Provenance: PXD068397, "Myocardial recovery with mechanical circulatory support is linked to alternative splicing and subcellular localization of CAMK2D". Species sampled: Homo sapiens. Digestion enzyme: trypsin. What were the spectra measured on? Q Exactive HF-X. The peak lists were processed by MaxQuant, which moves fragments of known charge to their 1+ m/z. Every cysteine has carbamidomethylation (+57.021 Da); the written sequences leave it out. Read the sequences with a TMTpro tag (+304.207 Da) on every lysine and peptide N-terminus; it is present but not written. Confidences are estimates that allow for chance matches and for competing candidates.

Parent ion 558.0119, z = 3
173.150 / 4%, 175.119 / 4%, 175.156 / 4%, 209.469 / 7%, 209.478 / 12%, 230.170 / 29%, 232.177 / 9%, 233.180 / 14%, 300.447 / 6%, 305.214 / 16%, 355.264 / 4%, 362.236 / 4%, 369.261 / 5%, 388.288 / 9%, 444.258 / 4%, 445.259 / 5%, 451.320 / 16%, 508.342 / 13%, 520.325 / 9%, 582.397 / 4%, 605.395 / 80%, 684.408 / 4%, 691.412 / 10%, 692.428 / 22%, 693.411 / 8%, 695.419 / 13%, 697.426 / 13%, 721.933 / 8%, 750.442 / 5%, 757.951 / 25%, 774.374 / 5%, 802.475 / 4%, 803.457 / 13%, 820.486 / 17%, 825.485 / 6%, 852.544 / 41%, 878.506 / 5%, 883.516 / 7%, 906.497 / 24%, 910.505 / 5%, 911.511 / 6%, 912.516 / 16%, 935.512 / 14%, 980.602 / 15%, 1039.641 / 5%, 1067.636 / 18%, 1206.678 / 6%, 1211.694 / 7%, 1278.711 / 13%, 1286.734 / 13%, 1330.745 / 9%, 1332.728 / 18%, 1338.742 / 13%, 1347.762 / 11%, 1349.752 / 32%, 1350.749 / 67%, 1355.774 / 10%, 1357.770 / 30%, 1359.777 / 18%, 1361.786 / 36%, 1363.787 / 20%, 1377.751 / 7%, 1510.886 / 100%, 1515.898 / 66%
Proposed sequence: KDQSPGK
Certainty: 0.99
Formula: C55[13C]21H129N13[15N]6O21 | Monoisotopic mass: 1671.0137 Da | Precursor error: +0.1 ppm | Matched intensity: 27% | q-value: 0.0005 | Source protein: Myosin-7 (MYH7, P12883) | Position in protein: 207-213 | Protein's organism: Homo sapiens | Observed mass: 1671.014 Da | Order taken from the database: none
Fragment annotation: y1 at 451.320, y2 at 508.342, y3 at 605.395, y4 at 692.428, y5 at 820.486, y6 at 935.512, b1++ at 369.261, b2 at 852.544, b3 at 980.602, b4 at 1067.636, y5-H2O at 802.475, y5-NH3 at 803.457, a4 at 1039.641, cleaved tag at 305.214